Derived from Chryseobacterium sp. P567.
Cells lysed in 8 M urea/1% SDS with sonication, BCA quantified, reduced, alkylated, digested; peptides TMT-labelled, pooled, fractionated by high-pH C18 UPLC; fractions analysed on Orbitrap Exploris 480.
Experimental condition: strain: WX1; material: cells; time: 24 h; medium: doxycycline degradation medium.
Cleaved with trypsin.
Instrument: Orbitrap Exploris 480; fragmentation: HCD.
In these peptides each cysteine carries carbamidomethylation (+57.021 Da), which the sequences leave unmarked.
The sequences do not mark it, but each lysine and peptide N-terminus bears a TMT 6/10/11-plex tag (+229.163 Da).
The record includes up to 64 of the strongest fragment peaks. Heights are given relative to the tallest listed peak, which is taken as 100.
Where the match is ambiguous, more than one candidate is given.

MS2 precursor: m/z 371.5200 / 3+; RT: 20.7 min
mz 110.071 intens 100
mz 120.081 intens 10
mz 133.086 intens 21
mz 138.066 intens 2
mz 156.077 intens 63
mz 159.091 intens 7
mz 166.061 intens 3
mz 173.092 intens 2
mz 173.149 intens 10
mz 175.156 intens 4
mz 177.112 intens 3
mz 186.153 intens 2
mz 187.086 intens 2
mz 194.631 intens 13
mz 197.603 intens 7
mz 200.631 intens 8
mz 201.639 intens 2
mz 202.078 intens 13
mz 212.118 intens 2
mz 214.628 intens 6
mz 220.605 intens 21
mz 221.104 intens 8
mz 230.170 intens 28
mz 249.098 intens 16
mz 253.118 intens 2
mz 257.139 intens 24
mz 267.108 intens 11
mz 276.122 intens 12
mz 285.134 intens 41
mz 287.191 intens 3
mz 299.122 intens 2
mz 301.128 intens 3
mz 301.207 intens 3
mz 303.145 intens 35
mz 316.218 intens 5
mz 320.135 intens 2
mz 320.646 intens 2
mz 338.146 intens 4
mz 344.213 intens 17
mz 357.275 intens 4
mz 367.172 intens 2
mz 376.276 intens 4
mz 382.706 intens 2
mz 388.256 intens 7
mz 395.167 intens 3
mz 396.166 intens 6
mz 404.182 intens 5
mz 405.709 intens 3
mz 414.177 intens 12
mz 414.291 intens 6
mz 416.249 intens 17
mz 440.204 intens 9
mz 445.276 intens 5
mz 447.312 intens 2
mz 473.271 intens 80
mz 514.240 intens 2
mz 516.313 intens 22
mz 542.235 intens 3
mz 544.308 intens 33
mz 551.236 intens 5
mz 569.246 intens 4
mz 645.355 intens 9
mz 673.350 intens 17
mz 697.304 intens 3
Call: WGAEHFH - almost certain, 99%
PTMs: only the fixed ones
Mass error: -1.8 ppm
Matched intensity: 75%
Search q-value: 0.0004
Precursor neutral mass: 1111.538 Da
Termini: one end was not made by the enzyme
Peak labels:
| m/z | ion |
|---|---|
| 156.077 | y1 |
| 303.145 | y2 |
| 440.204 | y3 |
| 220.605 | y3++ |
| 569.246 | y4 |
| 320.646 | y5++ |
| 697.304 | y6 |
| 416.249 | b1 |
| 473.271 | b2 |
| 544.308 | b3 |
| 673.350 | b4 |
| 405.709 | b5++ |
| 138.066 | y1-H2O |
| 285.134 | y2-H2O |
| 551.236 | y4-H2O |
| 276.122 | y4-H2O++ |
| 388.256 | a1 |
| 445.276 | a2 |
| 516.313 | a3 |
| 645.355 | a4 |
| 249.098 | int. EH-H2O |
| 267.108 | int. EH |
| 320.135 | int. AEH-H2O |
| 338.146 | int. AEH |
| 395.167 | int. GAEH |
| 396.166 | int. EHF-H2O |
| 414.177 | int. EHF |
| 110.071 | imm(H) |
| 120.081 | imm(F) |
| 159.091 | imm(W) |
| 230.170 | tag ion |